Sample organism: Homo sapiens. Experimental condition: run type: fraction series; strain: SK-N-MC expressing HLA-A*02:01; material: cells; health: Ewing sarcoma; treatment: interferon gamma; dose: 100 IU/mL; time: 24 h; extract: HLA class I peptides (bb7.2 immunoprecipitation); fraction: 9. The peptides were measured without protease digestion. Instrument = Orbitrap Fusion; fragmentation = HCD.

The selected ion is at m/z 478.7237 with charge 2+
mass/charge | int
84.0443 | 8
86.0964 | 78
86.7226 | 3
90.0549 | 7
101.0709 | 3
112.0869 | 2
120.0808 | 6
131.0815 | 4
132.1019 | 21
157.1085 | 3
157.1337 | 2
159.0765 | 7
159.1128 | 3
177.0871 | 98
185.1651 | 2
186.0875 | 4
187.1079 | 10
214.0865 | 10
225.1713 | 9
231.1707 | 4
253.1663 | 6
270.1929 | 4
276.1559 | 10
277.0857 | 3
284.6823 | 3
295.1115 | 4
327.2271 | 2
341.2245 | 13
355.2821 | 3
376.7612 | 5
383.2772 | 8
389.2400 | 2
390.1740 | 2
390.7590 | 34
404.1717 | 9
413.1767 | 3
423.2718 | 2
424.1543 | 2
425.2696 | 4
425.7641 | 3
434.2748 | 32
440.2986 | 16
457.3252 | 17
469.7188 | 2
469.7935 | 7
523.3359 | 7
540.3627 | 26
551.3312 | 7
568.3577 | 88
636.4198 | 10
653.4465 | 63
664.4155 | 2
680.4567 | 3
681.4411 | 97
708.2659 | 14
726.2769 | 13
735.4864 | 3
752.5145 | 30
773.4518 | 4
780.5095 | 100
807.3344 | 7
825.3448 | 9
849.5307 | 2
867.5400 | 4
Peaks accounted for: 132.1019 y1 +L; 231.1707 y2 +V; 389.2400 y4 +GT; 295.1115 b2 +FM(+15.99); 424.1543 b3 +E; 726.2769 b7; 825.3448 b8 +V; 708.2659 b7-H2O; 807.3344 b8-H2O; 469.7188 prec-H2O++; 84.0443 E-H2O immonium; 86.0964 L/I immonium; 120.0808 F immonium
Possible identities: {"FM(+15.99)ESGGTVL": "98%"}
Modified residues: oxidation on M2; Taxon: Homo sapiens; Observed mass: 955.433 Da